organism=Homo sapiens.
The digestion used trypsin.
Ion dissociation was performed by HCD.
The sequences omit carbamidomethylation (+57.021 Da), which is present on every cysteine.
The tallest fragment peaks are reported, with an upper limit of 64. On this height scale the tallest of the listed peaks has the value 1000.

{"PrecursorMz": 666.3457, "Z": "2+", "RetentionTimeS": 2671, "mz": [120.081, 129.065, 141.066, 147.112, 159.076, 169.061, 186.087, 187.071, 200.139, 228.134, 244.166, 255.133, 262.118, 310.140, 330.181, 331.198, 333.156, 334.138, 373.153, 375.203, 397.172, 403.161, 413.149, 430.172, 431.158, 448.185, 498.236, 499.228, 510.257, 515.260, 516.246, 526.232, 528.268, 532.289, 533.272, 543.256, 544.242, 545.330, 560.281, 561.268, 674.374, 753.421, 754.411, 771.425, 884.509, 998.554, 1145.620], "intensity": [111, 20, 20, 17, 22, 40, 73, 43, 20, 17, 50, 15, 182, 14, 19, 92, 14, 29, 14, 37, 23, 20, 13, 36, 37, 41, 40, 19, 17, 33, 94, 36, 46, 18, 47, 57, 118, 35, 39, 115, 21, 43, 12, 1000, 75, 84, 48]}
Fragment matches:
mz,ion
147.112,y1
244.166,y2
331.198,y3
545.330,y5
674.374,y6
771.425,y7
884.509,y8
998.554,y9
1145.620,y10
187.071,b2
334.138,b3
448.185,b4
561.268,b5
753.421,y7-H2O
169.061,b2-H2O
430.172,b4-H2O
431.158,b4-NH3
543.256,b5-H2O
544.242,b5-NH3
159.076,a2
533.272,a5
200.139,int(NI-CO)
228.134,int(NI)
262.118,int(FN)
375.203,int(FNI)
528.268,int(PETLS)
120.081,imm(F)
Sequences that fit:
  GQ[+0.9840]FNIPETLSPK (prob. 99%)
Modifications: deamidation on Q2; Molecular formula: C60H94N14O20; Calculated monoisotopic mass: 1330.6769 Da; Error: -0.0 ppm; Cleavages seen: 9 of 11; Neutral mass: 1330.677 Da; Residues whose order the peaks leave open: G1-Q2, T8-L9